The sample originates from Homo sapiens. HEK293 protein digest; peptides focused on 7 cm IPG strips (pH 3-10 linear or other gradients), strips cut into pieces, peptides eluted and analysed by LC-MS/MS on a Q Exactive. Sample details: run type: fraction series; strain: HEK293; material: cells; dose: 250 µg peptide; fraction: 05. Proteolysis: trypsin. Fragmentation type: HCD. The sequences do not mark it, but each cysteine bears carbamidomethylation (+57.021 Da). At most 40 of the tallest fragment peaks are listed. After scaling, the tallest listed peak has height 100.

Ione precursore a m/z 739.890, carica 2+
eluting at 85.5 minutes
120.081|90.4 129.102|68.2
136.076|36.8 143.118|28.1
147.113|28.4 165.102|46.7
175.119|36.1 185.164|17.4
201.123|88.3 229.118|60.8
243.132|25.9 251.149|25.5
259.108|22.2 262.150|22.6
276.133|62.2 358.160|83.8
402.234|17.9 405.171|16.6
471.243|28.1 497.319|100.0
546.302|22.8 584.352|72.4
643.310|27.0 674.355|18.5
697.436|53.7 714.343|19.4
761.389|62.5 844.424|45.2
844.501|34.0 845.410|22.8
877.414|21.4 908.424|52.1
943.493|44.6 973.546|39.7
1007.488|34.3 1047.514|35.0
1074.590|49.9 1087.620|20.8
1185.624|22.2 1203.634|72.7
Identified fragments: 147.11 y1; 497.32 y4; 584.35 y5; 697.44 y6; 844.50 y7; 973.55 y8; 1074.59 y9; 1203.63 y10; 276.13 b2; 405.17 b3; 129.10 y1-H2O; 1185.62 y10-H2O; 259.11 b2-NH3; 877.41 b7-H2O; 201.12 internal LS; 120.08 imm. F
Call: FQETEFLSPPRK, probability 90%
Share of listed intensity explained: 50%
Cleavages seen: 8 of 11
Organism: Homo sapiens